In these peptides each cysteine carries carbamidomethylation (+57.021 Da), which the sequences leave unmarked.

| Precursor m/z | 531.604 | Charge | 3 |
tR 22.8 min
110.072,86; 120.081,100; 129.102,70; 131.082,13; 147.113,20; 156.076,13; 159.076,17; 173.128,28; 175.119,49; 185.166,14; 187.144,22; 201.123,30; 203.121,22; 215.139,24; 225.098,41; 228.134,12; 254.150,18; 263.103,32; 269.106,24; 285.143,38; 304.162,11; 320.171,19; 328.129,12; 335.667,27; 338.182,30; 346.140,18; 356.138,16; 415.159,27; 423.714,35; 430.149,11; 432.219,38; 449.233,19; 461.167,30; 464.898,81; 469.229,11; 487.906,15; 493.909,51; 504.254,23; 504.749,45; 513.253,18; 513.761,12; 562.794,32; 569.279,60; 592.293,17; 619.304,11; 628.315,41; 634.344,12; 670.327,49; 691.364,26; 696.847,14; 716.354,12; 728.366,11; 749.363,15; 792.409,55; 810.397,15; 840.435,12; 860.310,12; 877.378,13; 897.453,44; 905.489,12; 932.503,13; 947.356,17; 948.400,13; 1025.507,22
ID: ISHMVQGGLTHQER
Reliability: high
Modified residues: none | Elemental formula: C66H109N23O21S | Monoisotopic mass: 1591.7889 Da | Intensity explained: 59% | Bond coverage: 13 of 13 | Protein: pyruvate dehydrogenase (NADP(+)) (GL50803_00114609, E2RTZ1) | Location: 1148-1161 | Measured neutral mass: 1591.790 Da | Residues the ladder does not order: none
Assigned peaks: Imm-H = 110.072, y12(3+) = 464.898, y4 = 569.279, y13(3+) = 493.909, y5 = 670.327, y1 = 175.119, y9-NH3(2+) = 504.749, y8 = 897.453, y11(2+) = 628.315, int(SH) = 225.098, y3 = 432.219, y4(2+) = 285.143, y10(2+) = 562.794, b3 = 338.182, b2 = 201.123, a2 = 173.128, y5(2+) = 335.667, int(HM) = 269.106, int(LT) = 215.139, b10-NH3(2+) = 504.254, int(LT-CO) = 187.144, y9 = 1025.507, b3-H2O = 320.171, y8(2+) = 449.233, int(SHM) = 356.138, b8 = 810.397, y12(2+) = 696.847, int(VQ) = 228.134, y7 = 840.435, y11-H2O(2+) = 619.304, y2 = 304.162, b4 = 469.229

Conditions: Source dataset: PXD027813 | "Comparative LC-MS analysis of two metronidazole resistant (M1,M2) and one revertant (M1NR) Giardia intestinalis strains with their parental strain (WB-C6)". Source organism: Giardia lamblia ATCC 50803. Conditions of this sample: material: trophozoite cells; medium: TYI-S-33; strain: WB-C6; genotype: parental, metronidazole sensitive. Cleaved with trypsin. Data were collected with HCD fragmentation on Q Exactive Plus.